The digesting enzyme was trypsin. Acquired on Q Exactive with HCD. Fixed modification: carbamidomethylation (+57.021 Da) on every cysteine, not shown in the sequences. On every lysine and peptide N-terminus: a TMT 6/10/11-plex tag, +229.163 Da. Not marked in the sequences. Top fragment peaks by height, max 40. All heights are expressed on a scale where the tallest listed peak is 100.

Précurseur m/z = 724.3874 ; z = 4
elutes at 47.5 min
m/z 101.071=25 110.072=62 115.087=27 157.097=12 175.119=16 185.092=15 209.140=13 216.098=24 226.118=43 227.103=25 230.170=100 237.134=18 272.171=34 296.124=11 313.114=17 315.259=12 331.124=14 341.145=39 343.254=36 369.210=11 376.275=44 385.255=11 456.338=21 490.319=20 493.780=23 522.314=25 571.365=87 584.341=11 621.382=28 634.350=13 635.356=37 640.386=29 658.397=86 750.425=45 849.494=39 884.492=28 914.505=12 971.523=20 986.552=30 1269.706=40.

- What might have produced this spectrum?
  LLDSPESPQDSQVPSVHVEVHLPR
How sure: almost certain, 99%

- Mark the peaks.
  101.07: Imm-Q, 110.07: Imm-H, 157.10: SP-CO internal, 175.12: y1, 185.09: SP internal, 209.14: VH-CO internal, 216.10: SQ internal, 226.12: PQ internal, 227.10: PE internal, 230.17: cleaved tag, 237.13: VH internal, 272.17: y2, 313.11: QDS-H2O internal, 315.26: a1, 331.12: QDS internal, 341.15: PQD internal, 343.25: b1, 385.26: y3, 456.34: b2, 493.78: y8(2+), 522.31: y4, 571.37: b3, 621.38: y5, 635.36: y11(2+), 640.39: b4-H2O, 658.40: b4, 750.43: y6, 849.49: y7, 884.49: b6, 971.52: b7, 986.55: y8, 1269.71: y11

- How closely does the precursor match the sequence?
  The error is +2.4 ppm relative to the theoretical m/z of 724.3857.

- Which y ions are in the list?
  y1, y2, y3, y4, y5, y6, y7, y8 and y11.

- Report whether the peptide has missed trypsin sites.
  No site was missed.

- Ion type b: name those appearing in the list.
  b1, b2, b3, b4, b6 and b7.